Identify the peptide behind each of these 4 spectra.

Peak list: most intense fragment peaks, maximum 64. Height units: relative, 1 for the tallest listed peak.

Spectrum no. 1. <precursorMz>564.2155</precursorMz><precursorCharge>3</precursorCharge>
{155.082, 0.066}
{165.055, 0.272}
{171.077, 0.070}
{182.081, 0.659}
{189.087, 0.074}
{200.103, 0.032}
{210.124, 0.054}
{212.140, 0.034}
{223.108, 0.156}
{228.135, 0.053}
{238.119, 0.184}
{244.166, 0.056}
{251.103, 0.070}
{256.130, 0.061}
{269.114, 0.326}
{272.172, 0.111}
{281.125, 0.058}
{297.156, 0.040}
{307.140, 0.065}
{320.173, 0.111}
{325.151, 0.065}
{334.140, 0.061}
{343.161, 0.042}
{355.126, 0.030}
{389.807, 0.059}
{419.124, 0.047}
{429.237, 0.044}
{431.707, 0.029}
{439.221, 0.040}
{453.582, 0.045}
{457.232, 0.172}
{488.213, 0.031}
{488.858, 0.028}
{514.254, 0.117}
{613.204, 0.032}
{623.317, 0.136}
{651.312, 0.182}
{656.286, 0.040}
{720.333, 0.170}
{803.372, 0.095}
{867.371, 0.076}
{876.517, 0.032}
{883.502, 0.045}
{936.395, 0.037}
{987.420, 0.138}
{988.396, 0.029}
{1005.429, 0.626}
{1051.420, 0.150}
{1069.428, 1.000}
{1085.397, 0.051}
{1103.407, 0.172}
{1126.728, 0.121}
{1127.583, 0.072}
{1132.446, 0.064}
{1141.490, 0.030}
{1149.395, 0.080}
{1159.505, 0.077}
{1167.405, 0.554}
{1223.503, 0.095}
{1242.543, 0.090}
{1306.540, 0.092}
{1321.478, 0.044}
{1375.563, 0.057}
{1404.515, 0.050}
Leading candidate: RYHGHS(ph)M(ox)SDPGTSY
How sure: 0.85
Runners-up: RYHGHSM(ox)S(ph)DPGTSY 0.15
These differ only in where the modification sits.
Error: +0.2 ppm | Measured neutral mass: 1689.625 Da | Order not fixed by the main ion series: R1-Y2, S6-D9, P10-G11
Ions assigned (best match):
{155.082, 0.066} <internal-PG>
{165.055, 0.272} <unknown>
{171.077, 0.070} <internal-TS-H2O>
{182.081, 0.659} <y(1)>
{189.087, 0.074} <internal-TS>
{200.103, 0.032} <unknown>
{210.124, 0.054} <unknown>
{212.140, 0.034} <unknown>
{223.108, 0.156} <unknown>
{228.135, 0.053} <unknown>
{238.119, 0.184} <internal-PGT-H2O>
{244.166, 0.056} <unknown>
{251.103, 0.070} <y(2)-H2O>
{256.130, 0.061} <internal-PGT>
{269.114, 0.326} <y(2)>
{272.172, 0.111} <unknown>
{281.125, 0.058} <unknown>
{297.156, 0.040} <unknown>
{307.140, 0.065} <unknown>
{320.173, 0.111} <b(2)>
{325.151, 0.065} <unknown>
{334.140, 0.061} <unknown>
{343.161, 0.042} <internal-PGTS>
{355.126, 0.030} <unknown>
{389.807, 0.059} <unknown>
{419.124, 0.047} <unknown>
{429.237, 0.044} <a(3)>
{431.707, 0.029} <unknown>
{439.221, 0.040} <b(3)-H2O>
{453.582, 0.045} <unknown>
{457.232, 0.172} <b(3)>
{488.213, 0.031} <unknown>
{488.858, 0.028} <unknown>
{514.254, 0.117} <b(4)>
{613.204, 0.032} <unknown>
{623.317, 0.136} <a(5)>
{651.312, 0.182} <b(5)>
{656.286, 0.040} <unknown>
{720.333, 0.170} <b(6)-H3PO4>
{803.372, 0.095} <unknown>
{867.371, 0.076} <b(7)-H3PO4>
{876.517, 0.032} <unknown>
{883.502, 0.045} <unknown>
{936.395, 0.037} <unknown>
{987.420, 0.138} <unknown>
{988.396, 0.029} <unknown>
{1005.429, 0.626} <unknown>
{1051.420, 0.150} <unknown>
{1069.428, 1.000} <b(9)-H3PO4>
{1085.397, 0.051} <unknown>
{1103.407, 0.172} <b(9)-CH4SO>
{1126.728, 0.121} <unknown>
{1127.583, 0.072} <unknown>
{1132.446, 0.064} <unknown>
{1141.490, 0.030} <unknown>
{1149.395, 0.080} <b(9)-H2O>
{1159.505, 0.077} <unknown>
{1167.405, 0.554} <b(9)>
{1223.503, 0.095} <b(11)-H3PO4>
{1242.543, 0.090} <unknown>
{1306.540, 0.092} <unknown>
{1321.478, 0.044} <b(11)>
{1375.563, 0.057} <unknown>
{1404.515, 0.050} <b(12)-H2O>

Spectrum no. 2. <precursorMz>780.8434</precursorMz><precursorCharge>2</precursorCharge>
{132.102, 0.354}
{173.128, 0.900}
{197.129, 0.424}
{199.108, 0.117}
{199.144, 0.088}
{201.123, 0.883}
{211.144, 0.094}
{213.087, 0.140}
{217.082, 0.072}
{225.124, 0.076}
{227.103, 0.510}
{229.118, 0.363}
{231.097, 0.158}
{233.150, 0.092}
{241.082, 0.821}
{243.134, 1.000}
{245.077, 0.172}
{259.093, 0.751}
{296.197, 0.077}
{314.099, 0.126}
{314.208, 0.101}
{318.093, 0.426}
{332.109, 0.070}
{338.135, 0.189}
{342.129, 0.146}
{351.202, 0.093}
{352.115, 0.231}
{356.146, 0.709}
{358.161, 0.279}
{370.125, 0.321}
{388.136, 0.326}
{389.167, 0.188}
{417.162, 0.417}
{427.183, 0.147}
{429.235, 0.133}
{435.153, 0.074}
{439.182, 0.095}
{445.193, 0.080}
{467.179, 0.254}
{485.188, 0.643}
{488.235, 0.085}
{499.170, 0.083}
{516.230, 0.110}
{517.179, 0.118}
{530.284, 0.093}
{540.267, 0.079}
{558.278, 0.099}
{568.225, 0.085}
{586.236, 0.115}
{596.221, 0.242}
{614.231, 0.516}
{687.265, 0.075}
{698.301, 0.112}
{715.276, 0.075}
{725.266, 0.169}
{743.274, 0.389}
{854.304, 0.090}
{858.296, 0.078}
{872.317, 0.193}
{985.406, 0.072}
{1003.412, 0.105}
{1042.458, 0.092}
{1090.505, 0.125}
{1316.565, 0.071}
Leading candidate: SILDEPEEEEEEL
How sure: 0.99
Error: -0.3 ppm | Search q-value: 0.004 | Measured neutral mass: 1559.672 Da | Termini: one end was not made by the enzyme | Order not fixed by the main ion series: S1-I2, P6-E9
Ions assigned:
{132.102, 0.354} <y(1)>
{173.128, 0.900} <a(2)>
{197.129, 0.424} <unknown>
{199.108, 0.117} <unknown>
{199.144, 0.088} <unknown>
{201.123, 0.883} <b(2)>
{211.144, 0.094} <unknown>
{213.087, 0.140} <unknown>
{217.082, 0.072} <unknown>
{225.124, 0.076} <unknown>
{227.103, 0.510} <unknown>
{229.118, 0.363} <unknown>
{231.097, 0.158} <unknown>
{233.150, 0.092} <unknown>
{241.082, 0.821} <unknown>
{243.134, 1.000} <y(2)-H2O>
{245.077, 0.172} <unknown>
{259.093, 0.751} <unknown>
{296.197, 0.077} <b(3)-H2O>
{314.099, 0.126} <unknown>
{314.208, 0.101} <b(3)>
{318.093, 0.426} <unknown>
{332.109, 0.070} <unknown>
{338.135, 0.189} <internal-EPE-H2O>
{342.129, 0.146} <internal-DEP>
{351.202, 0.093} <unknown>
{352.115, 0.231} <unknown>
{356.146, 0.709} <internal-EPE>
{358.161, 0.279} <internal-LDE>
{370.125, 0.321} <internal-EEE-H2O>
{388.136, 0.326} <internal-EEE>
{389.167, 0.188} <unknown>
{417.162, 0.417} <unknown>
{427.183, 0.147} <unknown>
{429.235, 0.133} <b(4)>
{435.153, 0.074} <unknown>
{439.182, 0.095} <unknown>
{445.193, 0.080} <unknown>
{467.179, 0.254} <unknown>
{485.188, 0.643} <internal-EPEE>
{488.235, 0.085} <unknown>
{499.170, 0.083} <unknown>
{516.230, 0.110} <unknown>
{517.179, 0.118} <internal-EEEE>
{530.284, 0.093} <a(5)>
{540.267, 0.079} <b(5)-H2O>
{558.278, 0.099} <b(5)>
{568.225, 0.085} <unknown>
{586.236, 0.115} <unknown>
{596.221, 0.242} <unknown>
{614.231, 0.516} <internal-PEEEE>
{687.265, 0.075} <unknown>
{698.301, 0.112} <unknown>
{715.276, 0.075} <unknown>
{725.266, 0.169} <unknown>
{743.274, 0.389} <internal-PEEEEE>
{854.304, 0.090} <unknown>
{858.296, 0.078} <unknown>
{872.317, 0.193} <unknown>
{985.406, 0.072} <y(8)-H2O>
{1003.412, 0.105} <y(8)>
{1042.458, 0.092} <b(9)>
{1090.505, 0.125} <unknown>
{1316.565, 0.071} <unknown>

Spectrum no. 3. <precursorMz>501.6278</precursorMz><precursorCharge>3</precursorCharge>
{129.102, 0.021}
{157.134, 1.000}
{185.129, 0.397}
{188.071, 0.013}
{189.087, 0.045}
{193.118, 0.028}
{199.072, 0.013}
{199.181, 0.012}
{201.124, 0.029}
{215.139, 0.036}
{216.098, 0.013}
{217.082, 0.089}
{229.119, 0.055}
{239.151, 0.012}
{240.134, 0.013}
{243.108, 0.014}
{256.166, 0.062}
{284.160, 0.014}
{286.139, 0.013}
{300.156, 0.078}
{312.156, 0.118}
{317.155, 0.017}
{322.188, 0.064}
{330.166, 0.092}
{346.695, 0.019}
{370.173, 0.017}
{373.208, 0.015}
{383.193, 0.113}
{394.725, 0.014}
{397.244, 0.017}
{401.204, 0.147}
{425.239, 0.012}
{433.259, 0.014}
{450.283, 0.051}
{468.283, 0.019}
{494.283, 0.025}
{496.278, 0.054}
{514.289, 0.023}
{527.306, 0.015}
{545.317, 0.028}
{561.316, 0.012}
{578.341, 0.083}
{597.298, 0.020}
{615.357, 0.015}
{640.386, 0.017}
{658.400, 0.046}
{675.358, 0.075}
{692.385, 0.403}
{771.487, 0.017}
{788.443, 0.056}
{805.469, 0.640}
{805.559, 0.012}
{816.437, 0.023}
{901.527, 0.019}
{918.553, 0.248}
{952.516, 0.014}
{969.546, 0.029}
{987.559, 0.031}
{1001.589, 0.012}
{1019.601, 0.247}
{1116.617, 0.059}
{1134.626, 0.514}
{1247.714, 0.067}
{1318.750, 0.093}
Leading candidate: AIAIDTIINQKRF
How sure: 0.99
Error: -0.1 ppm | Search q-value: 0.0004 | Measured neutral mass: 1501.862 Da | Termini: one end was not made by the enzyme | Order not fixed by the main ion series: A1-I2, R12-F13
Ions assigned:
{129.102, 0.021} <unknown>
{157.134, 1.000} <a(2)>
{185.129, 0.397} <b(2)>
{188.071, 0.013} <unknown>
{189.087, 0.045} <internal-DT-CO>
{193.118, 0.028} <unknown>
{199.072, 0.013} <internal-DT-H2O>
{199.181, 0.012} <unknown>
{201.124, 0.029} <internal-ID-CO>
{215.139, 0.036} <internal-TI>
{216.098, 0.013} <unknown>
{217.082, 0.089} <internal-DT>
{229.119, 0.055} <internal-ID>
{239.151, 0.012} <unknown>
{240.134, 0.013} <unknown>
{243.108, 0.014} <internal-NQ>
{256.166, 0.062} <b(3)>
{284.160, 0.014} <unknown>
{286.139, 0.013} <unknown>
{300.156, 0.078} <internal-AID>
{312.156, 0.118} <internal-IDT-H2O>
{317.155, 0.017} <unknown>
{322.188, 0.064} <y(2)>
{330.166, 0.092} <internal-IDT>
{346.695, 0.019} <y(5)^2>
{370.173, 0.017} <unknown>
{373.208, 0.015} <unknown>
{383.193, 0.113} <unknown>
{394.725, 0.014} <y(6)-NH3^2>
{397.244, 0.017} <unknown>
{401.204, 0.147} <internal-AIDT>
{425.239, 0.012} <unknown>
{433.259, 0.014} <y(3)-NH3>
{450.283, 0.051} <y(3)>
{468.283, 0.019} <unknown>
{494.283, 0.025} <unknown>
{496.278, 0.054} <unknown>
{514.289, 0.023} <unknown>
{527.306, 0.015} <internal-NQKR>
{545.317, 0.028} <unknown>
{561.316, 0.012} <y(4)-NH3>
{578.341, 0.083} <y(4)>
{597.298, 0.020} <unknown>
{615.357, 0.015} <y(10)-H2O^2>
{640.386, 0.017} <unknown>
{658.400, 0.046} <unknown>
{675.358, 0.075} <y(5)-NH3>
{692.385, 0.403} <y(5)>
{771.487, 0.017} <unknown>
{788.443, 0.056} <y(6)-NH3>
{805.469, 0.640} <y(6)>
{805.559, 0.012} <unknown>
{816.437, 0.023} <unknown>
{901.527, 0.019} <y(7)-NH3>
{918.553, 0.248} <y(7)>
{952.516, 0.014} <unknown>
{969.546, 0.029} <unknown>
{987.559, 0.031} <unknown>
{1001.589, 0.012} <y(8)-H2O>
{1019.601, 0.247} <y(8)>
{1116.617, 0.059} <y(9)-H2O>
{1134.626, 0.514} <y(9)>
{1247.714, 0.067} <y(10)>
{1318.750, 0.093} <y(11)>

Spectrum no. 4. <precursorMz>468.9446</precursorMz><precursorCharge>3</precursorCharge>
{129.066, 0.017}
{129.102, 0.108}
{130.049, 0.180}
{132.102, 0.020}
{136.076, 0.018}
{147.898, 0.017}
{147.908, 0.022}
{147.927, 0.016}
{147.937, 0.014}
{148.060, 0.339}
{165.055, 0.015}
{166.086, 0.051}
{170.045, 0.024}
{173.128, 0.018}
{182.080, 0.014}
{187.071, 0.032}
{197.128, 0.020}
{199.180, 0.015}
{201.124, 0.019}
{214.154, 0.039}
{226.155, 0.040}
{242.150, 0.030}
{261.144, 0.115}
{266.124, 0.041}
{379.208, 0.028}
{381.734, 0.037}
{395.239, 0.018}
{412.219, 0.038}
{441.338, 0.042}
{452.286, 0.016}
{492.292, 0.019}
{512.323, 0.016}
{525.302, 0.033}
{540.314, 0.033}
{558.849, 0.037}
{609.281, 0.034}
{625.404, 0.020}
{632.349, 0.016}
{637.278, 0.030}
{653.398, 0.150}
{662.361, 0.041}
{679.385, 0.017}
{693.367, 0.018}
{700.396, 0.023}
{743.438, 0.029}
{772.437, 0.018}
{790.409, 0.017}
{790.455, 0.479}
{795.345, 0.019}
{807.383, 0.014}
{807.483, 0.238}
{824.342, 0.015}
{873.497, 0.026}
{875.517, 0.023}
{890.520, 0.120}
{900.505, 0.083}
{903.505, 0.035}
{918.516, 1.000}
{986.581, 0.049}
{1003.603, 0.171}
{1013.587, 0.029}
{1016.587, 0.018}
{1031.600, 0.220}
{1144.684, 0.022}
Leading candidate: KPGSGIIHQIILE
How sure: 0.99
Error: -1.2 ppm | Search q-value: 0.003 | Measured neutral mass: 1403.812 Da | Termini: one end was not made by the enzyme | Order not fixed by the main ion series: K1-P2, G3-I6
Ions assigned:
{129.066, 0.017} <unknown>
{129.102, 0.108} <unknown>
{130.049, 0.180} <y(1)-H2O>
{132.102, 0.020} <unknown>
{136.076, 0.018} <unknown>
{147.898, 0.017} <unknown>
{147.908, 0.022} <unknown>
{147.927, 0.016} <unknown>
{147.937, 0.014} <unknown>
{148.060, 0.339} <y(1)>
{165.055, 0.015} <unknown>
{166.086, 0.051} <unknown>
{170.045, 0.024} <unknown>
{173.128, 0.018} <unknown>
{182.080, 0.014} <unknown>
{187.071, 0.032} <unknown>
{197.128, 0.020} <unknown>
{199.180, 0.015} <unknown>
{201.124, 0.019} <unknown>
{214.154, 0.039} <internal-QI-CO>
{226.155, 0.040} <b(2)>
{242.150, 0.030} <internal-QI>
{261.144, 0.115} <y(2)>
{266.124, 0.041} <internal-HQ>
{379.208, 0.028} <internal-IHQ>
{381.734, 0.037} <unknown>
{395.239, 0.018} <unknown>
{412.219, 0.038} <internal-PGSGI>
{441.338, 0.042} <unknown>
{452.286, 0.016} <unknown>
{492.292, 0.019} <internal-IIHQ>
{512.323, 0.016} <unknown>
{525.302, 0.033} <internal-PGSGII>
{540.314, 0.033} <b(6)>
{558.849, 0.037} <unknown>
{609.281, 0.034} <unknown>
{625.404, 0.020} <a(7)>
{632.349, 0.016} <unknown>
{637.278, 0.030} <unknown>
{653.398, 0.150} <b(7)>
{662.361, 0.041} <unknown>
{679.385, 0.017} <unknown>
{693.367, 0.018} <unknown>
{700.396, 0.023} <unknown>
{743.438, 0.029} <unknown>
{772.437, 0.018} <unknown>
{790.409, 0.017} <unknown>
{790.455, 0.479} <b(8)>
{795.345, 0.019} <unknown>
{807.383, 0.014} <unknown>
{807.483, 0.238} <unknown>
{824.342, 0.015} <unknown>
{873.497, 0.026} <unknown>
{875.517, 0.023} <unknown>
{890.520, 0.120} <a(9)>
{900.505, 0.083} <b(9)-H2O>
{903.505, 0.035} <unknown>
{918.516, 1.000} <b(9)>
{986.581, 0.049} <unknown>
{1003.603, 0.171} <a(10)>
{1013.587, 0.029} <b(10)-H2O>
{1016.587, 0.018} <unknown>
{1031.600, 0.220} <b(10)>
{1144.684, 0.022} <b(11)>

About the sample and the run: Taxonomy: Caenorhabditis elegans. The protease used was chymotrypsin.